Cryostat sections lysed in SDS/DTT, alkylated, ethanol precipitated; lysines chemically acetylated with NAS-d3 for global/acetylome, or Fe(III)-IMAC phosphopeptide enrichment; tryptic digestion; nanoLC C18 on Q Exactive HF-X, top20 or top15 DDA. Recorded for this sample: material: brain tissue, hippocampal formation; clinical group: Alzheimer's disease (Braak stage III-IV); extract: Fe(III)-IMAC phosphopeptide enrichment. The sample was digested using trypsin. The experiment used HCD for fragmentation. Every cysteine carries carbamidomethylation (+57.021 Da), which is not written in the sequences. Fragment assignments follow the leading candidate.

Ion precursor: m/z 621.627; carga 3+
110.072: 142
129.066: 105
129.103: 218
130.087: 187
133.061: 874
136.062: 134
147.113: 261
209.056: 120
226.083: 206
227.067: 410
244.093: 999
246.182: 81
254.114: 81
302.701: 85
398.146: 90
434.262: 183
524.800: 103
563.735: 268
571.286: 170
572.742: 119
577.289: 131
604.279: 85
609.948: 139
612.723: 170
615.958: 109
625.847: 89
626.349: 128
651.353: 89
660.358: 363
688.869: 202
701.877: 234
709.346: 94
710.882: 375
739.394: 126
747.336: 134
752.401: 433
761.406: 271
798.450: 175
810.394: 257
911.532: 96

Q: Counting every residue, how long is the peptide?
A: It contains 16 residues.

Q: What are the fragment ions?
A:
110.072  imm. H
129.103  y1-H2O
130.087  y1-NH3
147.113  y1
226.083  b2-H2O
227.067  b2-NH3
244.093  b2
246.182  y2
434.262  y4
524.800  y9²⁺
615.958  prec-NH3³⁺
625.847  y11²⁺
626.349  y11²⁺ M+1
660.358  y12-H3PO4²⁺
709.346  y12²⁺
710.882  y13-H3PO4²⁺
761.406  y14-H3PO4²⁺
798.450  y7
810.394  y14²⁺
911.532  y8

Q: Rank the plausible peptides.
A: DQTTS[+79.9663]TTHINHISTVK (confidence 95%)

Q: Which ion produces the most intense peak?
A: At m/z 244.093: b2, corresponding to the first 2 residues (DQ), charge 1+.

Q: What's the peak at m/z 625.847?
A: m/z 625.847 is y11²⁺: the last 11 residues (TTHINHISTVK), charge 2+.